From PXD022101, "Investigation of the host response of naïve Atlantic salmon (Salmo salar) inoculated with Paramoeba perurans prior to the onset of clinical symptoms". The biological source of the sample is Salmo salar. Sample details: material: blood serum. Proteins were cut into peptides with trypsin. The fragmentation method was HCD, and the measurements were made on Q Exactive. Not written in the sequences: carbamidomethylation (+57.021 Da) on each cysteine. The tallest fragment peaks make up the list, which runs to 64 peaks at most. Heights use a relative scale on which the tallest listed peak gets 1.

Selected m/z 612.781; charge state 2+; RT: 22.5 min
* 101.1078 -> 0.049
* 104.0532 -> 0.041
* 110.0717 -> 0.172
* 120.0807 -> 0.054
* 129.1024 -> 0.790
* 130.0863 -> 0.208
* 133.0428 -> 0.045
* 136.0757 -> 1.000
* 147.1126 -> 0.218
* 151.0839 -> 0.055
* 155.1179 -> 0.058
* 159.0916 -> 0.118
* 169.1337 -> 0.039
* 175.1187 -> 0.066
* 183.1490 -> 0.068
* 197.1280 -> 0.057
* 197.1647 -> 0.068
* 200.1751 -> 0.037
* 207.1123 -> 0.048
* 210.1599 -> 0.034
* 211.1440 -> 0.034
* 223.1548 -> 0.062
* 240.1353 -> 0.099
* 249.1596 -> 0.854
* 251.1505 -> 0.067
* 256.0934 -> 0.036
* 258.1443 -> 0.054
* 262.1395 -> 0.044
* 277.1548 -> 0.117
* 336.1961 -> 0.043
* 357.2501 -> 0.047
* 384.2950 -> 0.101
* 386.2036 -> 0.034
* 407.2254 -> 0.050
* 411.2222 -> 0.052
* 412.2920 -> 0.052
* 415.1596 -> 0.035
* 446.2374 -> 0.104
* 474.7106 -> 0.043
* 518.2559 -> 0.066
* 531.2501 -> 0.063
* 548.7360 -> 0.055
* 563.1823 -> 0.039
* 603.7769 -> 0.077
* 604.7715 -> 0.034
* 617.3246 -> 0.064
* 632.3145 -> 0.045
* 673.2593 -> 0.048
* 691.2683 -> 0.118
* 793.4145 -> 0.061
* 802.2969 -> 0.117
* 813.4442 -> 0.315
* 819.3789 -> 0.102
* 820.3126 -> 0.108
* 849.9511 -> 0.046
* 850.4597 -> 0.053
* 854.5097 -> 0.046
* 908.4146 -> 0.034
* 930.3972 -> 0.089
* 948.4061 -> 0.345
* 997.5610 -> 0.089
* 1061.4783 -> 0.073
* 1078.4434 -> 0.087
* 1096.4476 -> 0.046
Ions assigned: {"147.1126": "y1 +K", "262.1395": "y2 +D", "691.2683": "y5 +FE(na)M", "819.3789": "y6 +K", "948.4061": "y7 +E", "474.7106": "y7++", "1061.4783": "y8 +I", "531.2501": "y8++", "277.1548": "b2 +YI", "1078.4434": "b8", "129.1024": "y1-H2O", "130.0863": "y1-NH3", "673.2593": "y5-H2O", "930.3972": "y7-H2O", "249.1596": "a2", "603.7769": "precursor-H2O++", "240.1353": "int(EK-H2O)", "258.1443": "int(EK)", "101.1078": "imm. K", "104.0532": "imm. M", "120.0807": "imm. F", "136.0757": "imm. Y"}
Putative IDs:
- YIEKFEMDK, carrying a sodium ion in place of a proton (+21.982 Da) at an undetermined site [0.90]